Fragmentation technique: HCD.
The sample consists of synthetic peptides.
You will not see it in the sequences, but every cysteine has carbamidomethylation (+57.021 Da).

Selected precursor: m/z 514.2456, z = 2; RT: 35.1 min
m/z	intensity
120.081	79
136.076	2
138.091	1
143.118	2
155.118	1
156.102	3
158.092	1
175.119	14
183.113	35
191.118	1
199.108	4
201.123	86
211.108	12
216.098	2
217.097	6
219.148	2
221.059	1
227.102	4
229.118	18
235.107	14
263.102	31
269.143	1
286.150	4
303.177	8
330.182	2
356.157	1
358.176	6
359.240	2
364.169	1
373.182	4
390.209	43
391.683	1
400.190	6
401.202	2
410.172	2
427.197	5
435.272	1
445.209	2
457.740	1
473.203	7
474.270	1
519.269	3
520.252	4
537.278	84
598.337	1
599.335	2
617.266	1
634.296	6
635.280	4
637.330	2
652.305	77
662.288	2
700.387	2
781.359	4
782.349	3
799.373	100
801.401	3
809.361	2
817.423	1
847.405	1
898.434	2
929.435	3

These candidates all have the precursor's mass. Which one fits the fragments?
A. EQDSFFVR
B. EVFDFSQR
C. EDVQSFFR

The answer is B. Series b and y, matched ions: 2 for A, 10 for B and 2 for C.

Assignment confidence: 99%
Fragment assignments: 175.119 [y1], 303.177 [y2], 390.209 [y3], 537.278 [y4], 269.143 [y4++], 652.305 [y5], 799.373 [y6], 400.190 [y6++], 898.434 [y7], 229.118 [b2], 158.092 [y1-NH3], 286.150 [y2-NH3], 373.182 [y3-NH3], 519.269 [y4-H2O], 520.252 [y4-NH3], 634.296 [y5-H2O], 635.280 [y5-NH3], 781.359 [y6-H2O], 782.349 [y6-NH3], 211.108 [b2-H2O], 358.176 [b3-H2O], 473.203 [b4-H2O], 201.123 [a2], 216.098 [internal SQ], 217.097 [internal FS-H2O], 235.107 [internal FS], 263.102 [internal FD], 410.172 [internal FDF], 120.081 [Imm-F]